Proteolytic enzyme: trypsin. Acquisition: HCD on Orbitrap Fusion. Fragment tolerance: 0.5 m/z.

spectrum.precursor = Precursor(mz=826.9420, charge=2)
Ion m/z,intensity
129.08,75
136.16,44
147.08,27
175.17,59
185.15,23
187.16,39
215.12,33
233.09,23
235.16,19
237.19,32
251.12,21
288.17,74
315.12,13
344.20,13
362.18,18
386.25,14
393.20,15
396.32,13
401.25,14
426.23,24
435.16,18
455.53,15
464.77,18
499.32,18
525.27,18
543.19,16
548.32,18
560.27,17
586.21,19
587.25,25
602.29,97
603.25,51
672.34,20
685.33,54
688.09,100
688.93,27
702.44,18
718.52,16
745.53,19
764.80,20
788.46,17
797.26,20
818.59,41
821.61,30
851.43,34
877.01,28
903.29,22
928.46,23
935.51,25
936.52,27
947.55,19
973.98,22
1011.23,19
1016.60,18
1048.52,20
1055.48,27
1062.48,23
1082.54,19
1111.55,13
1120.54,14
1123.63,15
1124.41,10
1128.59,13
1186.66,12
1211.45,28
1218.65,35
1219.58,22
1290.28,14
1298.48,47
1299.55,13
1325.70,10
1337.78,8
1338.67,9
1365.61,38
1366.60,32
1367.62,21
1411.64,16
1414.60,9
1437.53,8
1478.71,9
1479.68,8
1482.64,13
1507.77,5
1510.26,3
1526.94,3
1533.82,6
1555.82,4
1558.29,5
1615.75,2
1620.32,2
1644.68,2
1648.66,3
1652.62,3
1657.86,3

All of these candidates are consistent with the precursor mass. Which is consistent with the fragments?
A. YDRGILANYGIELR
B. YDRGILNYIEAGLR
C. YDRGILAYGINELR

A = YDRGILANYGIELR.

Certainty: almost certain, 99%
Annotation:
y_1 +R: 175.17
y_2 +L: 288.17
y_8: 935.51
y_11 +GIL: 1218.65
y_12²⁺ +R: 688.09
y_13²⁺ +D: 745.53
b_3 +YDR: 435.16
b_10: 1123.63
b_12 +IE: 1365.61
b_13 +L: 1478.71
a_2: 251.12
a_12: 1337.78
b_5-H2O or y_5: 587.25
y_9 or b_9-H2O: 1048.52
b_12+i: 1366.60
b_13+i: 1479.68